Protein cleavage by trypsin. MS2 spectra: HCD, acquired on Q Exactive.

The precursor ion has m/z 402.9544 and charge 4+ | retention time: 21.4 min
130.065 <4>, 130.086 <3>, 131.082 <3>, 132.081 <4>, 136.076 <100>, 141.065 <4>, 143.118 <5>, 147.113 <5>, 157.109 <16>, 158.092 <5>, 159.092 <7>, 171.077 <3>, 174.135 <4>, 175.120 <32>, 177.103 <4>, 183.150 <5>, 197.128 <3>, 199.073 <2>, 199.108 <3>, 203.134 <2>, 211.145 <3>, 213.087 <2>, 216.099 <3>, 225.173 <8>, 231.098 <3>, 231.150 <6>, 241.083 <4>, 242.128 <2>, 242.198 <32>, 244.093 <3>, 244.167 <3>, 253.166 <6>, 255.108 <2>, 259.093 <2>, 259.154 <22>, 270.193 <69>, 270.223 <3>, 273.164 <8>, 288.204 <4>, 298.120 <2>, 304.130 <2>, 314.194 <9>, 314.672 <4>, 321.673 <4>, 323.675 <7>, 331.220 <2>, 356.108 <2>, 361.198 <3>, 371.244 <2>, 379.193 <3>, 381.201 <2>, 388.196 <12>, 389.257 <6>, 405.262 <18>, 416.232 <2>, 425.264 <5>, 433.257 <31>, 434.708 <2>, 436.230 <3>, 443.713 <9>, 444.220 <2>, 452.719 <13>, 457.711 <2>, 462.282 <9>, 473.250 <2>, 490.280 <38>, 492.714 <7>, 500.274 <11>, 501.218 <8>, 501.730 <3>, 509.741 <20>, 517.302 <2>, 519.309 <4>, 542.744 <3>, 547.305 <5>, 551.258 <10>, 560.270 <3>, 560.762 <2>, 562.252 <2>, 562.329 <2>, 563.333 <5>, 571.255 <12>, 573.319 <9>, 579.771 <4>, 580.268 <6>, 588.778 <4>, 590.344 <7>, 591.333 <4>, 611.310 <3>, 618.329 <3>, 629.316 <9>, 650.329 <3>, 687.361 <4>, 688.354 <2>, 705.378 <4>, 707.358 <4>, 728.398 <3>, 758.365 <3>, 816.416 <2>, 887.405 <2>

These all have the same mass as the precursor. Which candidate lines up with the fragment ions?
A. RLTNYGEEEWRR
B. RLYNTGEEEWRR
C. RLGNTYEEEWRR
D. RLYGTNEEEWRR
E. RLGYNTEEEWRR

RLYGTNEEEWRR, listed as D. b and y ions matched to peaks: 10 for A, 12 for B, 9 for C, 15 for D and 11 for E.

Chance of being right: 99%
Peak assignments: 136.08 Imm-Y; 157.11 y1-H2O; 158.09 y1-NH3; 159.09 Imm-W; 175.12 y1; 216.10 internal TN; 231.10 internal EE-CO; 241.08 internal EE-H2O; 242.20 a2; 244.09 internal NE; 253.17 b2-NH3; 259.09 internal EE; 259.15 y3++; 270.19 b2; 314.19 y2-NH3; 314.67 y4-H2O++; 323.68 y4++; 331.22 y2; 379.19 y5-H2O++; 388.20 y5++; 405.26 a3; 416.23 b3-NH3; 433.26 b3; 443.71 y6-H2O++; 452.72 y6++; 462.28 a4; 473.25 b4-NH3; 490.28 b4; 500.27 y3-NH3; 509.74 y7++; 517.30 y3; 551.26 y8-H2O++; 560.27 y8++; 563.33 a5; 573.32 b5-H2O; 579.77 y9-H2O++; 580.27 y9-NH3++; 588.78 y9++; 591.33 b5; 629.32 y4-NH3; 687.36 b6-H2O; 705.38 b6; 758.37 y5-NH3; 887.41 y6-NH3